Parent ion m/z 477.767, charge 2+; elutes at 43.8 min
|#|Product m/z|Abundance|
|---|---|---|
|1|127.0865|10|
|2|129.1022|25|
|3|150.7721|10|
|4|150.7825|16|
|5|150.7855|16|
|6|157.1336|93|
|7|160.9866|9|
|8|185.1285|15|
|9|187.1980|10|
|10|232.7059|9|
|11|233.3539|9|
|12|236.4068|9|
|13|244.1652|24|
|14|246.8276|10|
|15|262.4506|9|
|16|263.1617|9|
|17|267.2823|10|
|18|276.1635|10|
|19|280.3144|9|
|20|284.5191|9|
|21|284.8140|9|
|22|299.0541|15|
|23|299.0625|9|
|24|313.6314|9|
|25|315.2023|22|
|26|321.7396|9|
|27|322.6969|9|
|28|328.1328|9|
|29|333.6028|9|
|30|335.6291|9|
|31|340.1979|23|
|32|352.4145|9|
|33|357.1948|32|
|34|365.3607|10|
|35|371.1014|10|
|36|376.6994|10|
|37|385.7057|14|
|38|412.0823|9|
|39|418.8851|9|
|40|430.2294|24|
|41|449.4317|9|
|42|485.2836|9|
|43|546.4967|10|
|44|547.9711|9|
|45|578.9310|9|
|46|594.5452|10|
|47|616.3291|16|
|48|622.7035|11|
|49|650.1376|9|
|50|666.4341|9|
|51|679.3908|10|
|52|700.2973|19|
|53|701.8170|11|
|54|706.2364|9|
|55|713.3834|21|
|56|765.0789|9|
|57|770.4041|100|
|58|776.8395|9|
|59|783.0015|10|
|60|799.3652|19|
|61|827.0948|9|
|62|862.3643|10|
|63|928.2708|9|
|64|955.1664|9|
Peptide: ALGPSVDAPK (confidence 0.99)
Calculated monoisotopic mass: 953.5182 Da
Intensity explained: 42%
Protein match: Uncharacterized protein (CHLRE_17g744147v5, A0A2K3CS00)
Location: 286-295
Precursor neutral mass: 953.519 Da
Peaks accounted for:
ion	m/z
y2	244.1652
y3	315.2023
y4	430.2294
y6	616.3291
y7	713.3834
y7^2	357.1948
y8	770.4041
y8^2	385.7057
b2	185.1285
y1-18	129.1022
y8-18^2	376.6994
a2	157.1336

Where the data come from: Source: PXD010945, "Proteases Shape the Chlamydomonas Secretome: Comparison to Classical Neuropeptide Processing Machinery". The origin of the sample is Chlamydomonas reinhardtii. Sample details: material: soluble secretome of mating gametes; extract: SDS-PAGE gel slice, tryptic digest. Proteolytic enzyme: trypsin. Instrument used: Orbitrap Fusion.